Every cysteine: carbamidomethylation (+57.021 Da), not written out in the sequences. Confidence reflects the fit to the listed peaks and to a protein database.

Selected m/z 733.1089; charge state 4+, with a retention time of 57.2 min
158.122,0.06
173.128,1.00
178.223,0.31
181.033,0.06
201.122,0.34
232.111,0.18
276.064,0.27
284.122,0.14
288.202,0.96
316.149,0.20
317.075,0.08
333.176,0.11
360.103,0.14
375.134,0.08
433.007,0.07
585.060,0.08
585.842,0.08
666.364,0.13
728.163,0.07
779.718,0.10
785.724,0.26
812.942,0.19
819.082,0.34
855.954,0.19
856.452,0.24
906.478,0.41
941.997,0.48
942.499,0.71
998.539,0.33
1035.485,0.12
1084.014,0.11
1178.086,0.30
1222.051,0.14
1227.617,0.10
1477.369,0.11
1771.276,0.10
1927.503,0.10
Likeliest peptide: SLDCVDDELATSGHFVWVREPLDLR (0.90)
Chemical formula: C128H197N35O42S; Share of listed intensity explained: 69%; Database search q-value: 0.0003; Protein match: Fatty acid synthase (MSMEI_4637, I7GCU8); Species: Mycolicibacterium smegmatis; Residues whose order the peaks leave open: S1-L2, D6-E8, S12-D23, L24-R25
Peak identities:
a2: 173.128
b2: 201.122
int DC: 276.064
y2: 288.202
b3: 316.149
int DDE: 360.103
int DCV: 375.134
y20 3+: 785.724
y14 2+: 855.954
y14 2+ isotope: 856.452
y15 2+: 906.478
y16 2+: 941.997
y16 2+ isotope: 942.499
y17 2+: 998.539
y20 2+: 1178.086
y21 2+: 1227.617

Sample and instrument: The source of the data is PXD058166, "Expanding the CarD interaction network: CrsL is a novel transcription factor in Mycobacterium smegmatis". In terms of species, the sample is from Mycolicibacterium smegmatis. Enzyme: trypsin. Note that the data were acquired on Orbitrap Fusion Lumos with HCD fragmentation.